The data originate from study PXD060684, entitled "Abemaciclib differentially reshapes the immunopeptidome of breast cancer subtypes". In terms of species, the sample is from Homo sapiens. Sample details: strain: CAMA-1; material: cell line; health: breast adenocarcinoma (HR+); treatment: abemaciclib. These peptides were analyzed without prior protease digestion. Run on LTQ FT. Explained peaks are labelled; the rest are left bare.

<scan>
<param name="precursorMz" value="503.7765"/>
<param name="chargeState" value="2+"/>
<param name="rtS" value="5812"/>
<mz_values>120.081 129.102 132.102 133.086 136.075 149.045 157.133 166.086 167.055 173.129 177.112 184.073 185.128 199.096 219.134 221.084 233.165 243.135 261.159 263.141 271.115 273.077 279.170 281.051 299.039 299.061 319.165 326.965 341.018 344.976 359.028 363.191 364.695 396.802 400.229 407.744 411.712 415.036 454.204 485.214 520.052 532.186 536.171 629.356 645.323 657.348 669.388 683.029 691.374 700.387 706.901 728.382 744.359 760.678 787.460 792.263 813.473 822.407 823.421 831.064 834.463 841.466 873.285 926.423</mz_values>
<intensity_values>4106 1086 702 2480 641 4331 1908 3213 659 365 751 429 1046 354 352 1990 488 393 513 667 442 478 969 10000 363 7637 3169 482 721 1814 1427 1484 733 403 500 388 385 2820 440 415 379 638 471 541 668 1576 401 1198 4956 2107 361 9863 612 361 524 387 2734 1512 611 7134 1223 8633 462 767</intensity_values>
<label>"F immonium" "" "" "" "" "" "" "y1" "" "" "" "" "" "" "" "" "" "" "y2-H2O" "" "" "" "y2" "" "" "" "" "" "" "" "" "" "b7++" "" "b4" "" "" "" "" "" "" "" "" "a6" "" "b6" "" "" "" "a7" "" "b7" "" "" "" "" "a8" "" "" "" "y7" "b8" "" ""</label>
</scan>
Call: TAARAWALF (very high)
Modified residues: none
Elemental formula: C48H71N13O11
Calculated mass: 1005.5396 Da
Mass error: -1.1 ppm
Matched intensity: 33%
Cleavages seen: 5 of 8
Source protein: Dolichyl-diphosphooligosaccharide--protein glycosyltransferase 48 kDa subunit (DDOST, P39656)
Neutral mass: 1005.538 Da
Stretches of unproven order: T1-A2, A3-R4, A5-W6